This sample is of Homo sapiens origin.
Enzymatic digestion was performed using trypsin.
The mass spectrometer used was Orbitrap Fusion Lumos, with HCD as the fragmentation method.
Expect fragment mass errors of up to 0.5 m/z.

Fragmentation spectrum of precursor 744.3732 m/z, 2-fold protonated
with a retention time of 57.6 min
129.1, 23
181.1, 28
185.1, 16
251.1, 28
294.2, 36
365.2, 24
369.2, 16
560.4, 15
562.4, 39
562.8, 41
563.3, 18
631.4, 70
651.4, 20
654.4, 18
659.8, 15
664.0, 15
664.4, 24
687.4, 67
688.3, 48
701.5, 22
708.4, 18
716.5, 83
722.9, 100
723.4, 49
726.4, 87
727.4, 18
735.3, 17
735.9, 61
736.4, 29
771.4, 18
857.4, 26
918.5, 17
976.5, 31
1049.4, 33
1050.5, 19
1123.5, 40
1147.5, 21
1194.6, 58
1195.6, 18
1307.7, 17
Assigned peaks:
129.1 → y1-H2O+
181.1 → b1+
294.2 → b2+
365.2 → b3+
562.4 → y9++
654.4 → y11++
735.3 → prec-H2O++
976.5 → y8+
1123.5 → y9+
1194.6 → y10+
1195.6 → y10+ iso1
1307.7 → y11+
What it could be: {"(+43.01)-HIAFSGNKWEQK": "about even, 40%"}
Neutral mass: 1486.732 Da